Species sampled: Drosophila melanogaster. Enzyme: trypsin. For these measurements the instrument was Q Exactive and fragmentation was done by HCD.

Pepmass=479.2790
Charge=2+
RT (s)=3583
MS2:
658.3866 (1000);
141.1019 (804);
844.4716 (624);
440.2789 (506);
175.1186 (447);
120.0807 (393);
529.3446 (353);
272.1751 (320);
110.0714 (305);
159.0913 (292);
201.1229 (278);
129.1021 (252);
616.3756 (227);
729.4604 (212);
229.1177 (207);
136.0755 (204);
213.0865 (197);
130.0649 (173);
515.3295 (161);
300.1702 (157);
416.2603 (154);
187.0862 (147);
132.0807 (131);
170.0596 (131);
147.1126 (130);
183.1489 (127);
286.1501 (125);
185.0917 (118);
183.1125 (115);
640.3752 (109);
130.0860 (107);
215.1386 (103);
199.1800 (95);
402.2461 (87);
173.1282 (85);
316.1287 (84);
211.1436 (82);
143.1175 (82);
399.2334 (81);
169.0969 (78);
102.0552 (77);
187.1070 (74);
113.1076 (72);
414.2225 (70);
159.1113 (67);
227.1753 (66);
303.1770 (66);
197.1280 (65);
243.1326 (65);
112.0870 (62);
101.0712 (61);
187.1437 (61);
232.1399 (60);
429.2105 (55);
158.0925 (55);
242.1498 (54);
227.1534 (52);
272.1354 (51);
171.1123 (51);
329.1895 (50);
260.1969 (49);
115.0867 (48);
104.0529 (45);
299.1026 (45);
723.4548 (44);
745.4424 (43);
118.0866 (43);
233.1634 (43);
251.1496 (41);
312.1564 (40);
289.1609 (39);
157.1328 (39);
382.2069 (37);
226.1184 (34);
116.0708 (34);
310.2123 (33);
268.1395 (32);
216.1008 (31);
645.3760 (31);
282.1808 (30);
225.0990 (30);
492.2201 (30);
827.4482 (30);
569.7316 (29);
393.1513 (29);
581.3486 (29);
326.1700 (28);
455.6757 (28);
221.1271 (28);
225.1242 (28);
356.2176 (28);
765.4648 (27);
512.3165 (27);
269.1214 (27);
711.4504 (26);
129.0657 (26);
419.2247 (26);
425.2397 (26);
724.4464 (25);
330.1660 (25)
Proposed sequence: IWEILQR
Certainty: 0.99
Other contenders: none in contention
Mods: none
Error: -0.9 ppm
Cleavages seen: 6 of 6
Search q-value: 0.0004
Observed mass: 956.543 Da
Explained peaks: {"y(5)": 658.3866, "y(6)": 844.4716, "y(1)": 175.1186, "y(4)": 529.3446, "a(2)": 272.1751, "Imm-W": 159.0913, "b(2)": 300.1702, "y(3)": 416.2603, "y(2)-NH3": 286.1501, "y(5)-H2O": 640.3752, "y(3)-NH3": 399.2334, "Imm-E": 102.0552, "y(6)-NH3 2+": 414.2225, "y(2)": 303.1770, "Imm-R-NH3": 112.0870, "Imm-Q": 101.0712, "b(3)": 429.2105, "y(1)-NH3": 158.0925, "EIL internal": 356.2176, "y(4)-NH3": 512.3165}